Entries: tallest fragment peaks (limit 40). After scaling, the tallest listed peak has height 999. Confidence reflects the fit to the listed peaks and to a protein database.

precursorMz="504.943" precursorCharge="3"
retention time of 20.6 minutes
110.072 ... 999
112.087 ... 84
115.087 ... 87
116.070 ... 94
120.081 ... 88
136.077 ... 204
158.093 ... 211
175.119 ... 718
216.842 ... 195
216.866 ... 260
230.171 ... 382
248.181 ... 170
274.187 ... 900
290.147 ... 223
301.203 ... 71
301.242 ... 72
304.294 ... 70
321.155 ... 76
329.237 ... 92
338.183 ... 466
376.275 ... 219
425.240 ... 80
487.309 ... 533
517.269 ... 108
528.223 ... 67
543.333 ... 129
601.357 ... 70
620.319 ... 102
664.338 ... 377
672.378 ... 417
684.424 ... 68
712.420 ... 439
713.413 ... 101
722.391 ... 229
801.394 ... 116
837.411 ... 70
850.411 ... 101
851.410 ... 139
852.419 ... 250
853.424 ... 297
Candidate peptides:
  (+229.16)-VTGPQHFQDVR [high]
Modifications: a TMT 6/10/11-plex tag on the N-terminus
Theoretical neutral mass: 1511.8048 Da
Bond coverage: 7 of 10
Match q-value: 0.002
Organism: Rattus norvegicus
Residues the ladder does not order: T2-G3, P4-Q5, Q8-D9
Assignments:
- imm H, 110.072
- imm R-17, 112.087
- imm F, 120.081
- y1-17, 158.093
- y1, 175.119
- whole tag, 230.171
- y2, 274.187
- a1, 301.242
- b1, 329.237
- b6^2, 425.240
- b3, 487.309
- y4, 517.269
- b9^2, 620.319
- y5, 664.338
- a5, 684.424
- b5, 712.420
- y6, 801.394

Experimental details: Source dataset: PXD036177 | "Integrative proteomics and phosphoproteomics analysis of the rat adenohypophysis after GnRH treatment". Source species: Rattus norvegicus. Sample conditions: material: adenohypophysis; multiplexed conditions: negative control and GnRH (gonadorelin) treated. The sample was digested using trypsin. Note that the data were acquired on Q Exactive HF with HCD fragmentation.